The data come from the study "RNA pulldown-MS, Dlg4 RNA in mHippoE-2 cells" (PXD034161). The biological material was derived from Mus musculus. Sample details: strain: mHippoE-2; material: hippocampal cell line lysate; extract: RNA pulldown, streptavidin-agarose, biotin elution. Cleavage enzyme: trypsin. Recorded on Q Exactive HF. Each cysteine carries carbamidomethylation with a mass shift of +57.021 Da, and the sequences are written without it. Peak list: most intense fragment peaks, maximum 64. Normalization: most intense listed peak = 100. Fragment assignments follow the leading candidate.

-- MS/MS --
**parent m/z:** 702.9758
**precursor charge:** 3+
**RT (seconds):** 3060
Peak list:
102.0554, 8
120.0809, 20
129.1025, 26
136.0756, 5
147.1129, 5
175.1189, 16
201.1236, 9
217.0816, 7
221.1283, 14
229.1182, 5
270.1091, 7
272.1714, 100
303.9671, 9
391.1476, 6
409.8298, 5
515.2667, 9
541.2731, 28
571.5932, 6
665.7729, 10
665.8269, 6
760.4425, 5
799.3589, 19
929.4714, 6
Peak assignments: y1 +R 175.1189, y2 +P 272.1714, y5 +PGD 541.2731, y7 +EE 799.3589, b4 391.1476, LS internal 201.1236, SE internal 217.0816, VE internal 229.1182, PGD internal 270.1091, imm. E 102.0554
Leading candidate: SSSEITLSECDVEEPGDPR [90%]
PTMs: only the fixed ones
Chemical formula: C84H135N23O38S
Theoretical neutral mass: 2105.9059 Da
Error: -0.2 ppm
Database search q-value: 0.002
Organism: Mus musculus
Precursor neutral mass: 2105.906 Da
Stretches of unproven order: S1-E4, I5-V12, P15-D17